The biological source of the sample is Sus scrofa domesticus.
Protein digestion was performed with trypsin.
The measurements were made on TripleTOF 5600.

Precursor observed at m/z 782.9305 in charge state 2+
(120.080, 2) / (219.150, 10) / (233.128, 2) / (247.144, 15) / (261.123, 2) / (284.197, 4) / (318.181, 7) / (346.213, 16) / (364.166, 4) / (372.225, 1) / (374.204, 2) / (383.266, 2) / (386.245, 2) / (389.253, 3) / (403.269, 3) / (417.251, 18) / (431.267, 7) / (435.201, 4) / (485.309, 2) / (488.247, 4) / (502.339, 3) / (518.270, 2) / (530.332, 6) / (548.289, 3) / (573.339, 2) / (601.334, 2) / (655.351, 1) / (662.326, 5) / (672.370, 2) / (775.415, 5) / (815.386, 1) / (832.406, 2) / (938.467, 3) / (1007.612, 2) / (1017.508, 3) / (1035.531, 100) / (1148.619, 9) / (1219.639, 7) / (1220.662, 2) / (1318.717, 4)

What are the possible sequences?
#1 VFVAIPYLNLAC[Carbamidomethyl]GK (prob. 99%)

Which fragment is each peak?
imm. F (120.080), a2 (219.150), int(PY-CO) (233.128), b2 (247.144), int(PY) (261.123), int(VAI) (284.197), int(FVA) (318.181), b3 (346.213), y3 (364.166), a4 (389.253), b4 (417.251), int(FVAI) (431.267), y4 (435.201), a5 (502.339), y9++ (518.270), b5 (530.332), y5 (548.289), int(PYLNL) (601.334), y6 (662.326), int(PYLNLA) (672.370), y7 (775.415), y8 (938.467), y9 (1035.531), y10 (1148.619), y11 (1219.639), y12 (1318.717)